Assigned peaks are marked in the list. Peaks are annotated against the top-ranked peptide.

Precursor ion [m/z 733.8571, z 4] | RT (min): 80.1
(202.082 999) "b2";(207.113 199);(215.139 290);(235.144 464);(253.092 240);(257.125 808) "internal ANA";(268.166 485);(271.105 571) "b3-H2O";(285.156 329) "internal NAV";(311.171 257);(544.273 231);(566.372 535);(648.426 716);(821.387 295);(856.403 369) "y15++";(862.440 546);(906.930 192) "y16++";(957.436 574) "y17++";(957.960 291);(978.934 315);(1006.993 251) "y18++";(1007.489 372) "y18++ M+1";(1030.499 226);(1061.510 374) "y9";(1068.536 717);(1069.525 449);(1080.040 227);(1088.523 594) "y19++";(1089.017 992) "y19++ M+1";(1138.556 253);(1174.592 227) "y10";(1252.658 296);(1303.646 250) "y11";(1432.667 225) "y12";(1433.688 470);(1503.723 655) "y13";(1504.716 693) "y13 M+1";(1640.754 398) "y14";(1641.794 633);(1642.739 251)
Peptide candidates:
1. NSSLANAVYVTTAHAEEIYREHEGSLA (good)
Calculated mass: 2931.3999 Da
Precursor mass error: -0.2 ppm
Matched intensity: 51%
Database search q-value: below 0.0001

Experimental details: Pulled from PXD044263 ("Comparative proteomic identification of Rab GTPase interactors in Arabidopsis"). The sample was prepared from Arabidopsis thaliana. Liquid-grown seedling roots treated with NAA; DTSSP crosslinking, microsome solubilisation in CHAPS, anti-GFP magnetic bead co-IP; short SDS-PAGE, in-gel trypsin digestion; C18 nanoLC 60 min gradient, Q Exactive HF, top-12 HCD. Sample details: strain: Col-0; material: roots; treatment: naphthyl acetic acid; dose: 5 µM; time: 3 days after treatment (17 days growth); medium: 0.3x Murashige and Skoog, 1% sucrose, liquid; extract: anti-GFP co-immunoprecipitation of crosslinked microsomes. The peptides come from proteins digested with trypsin.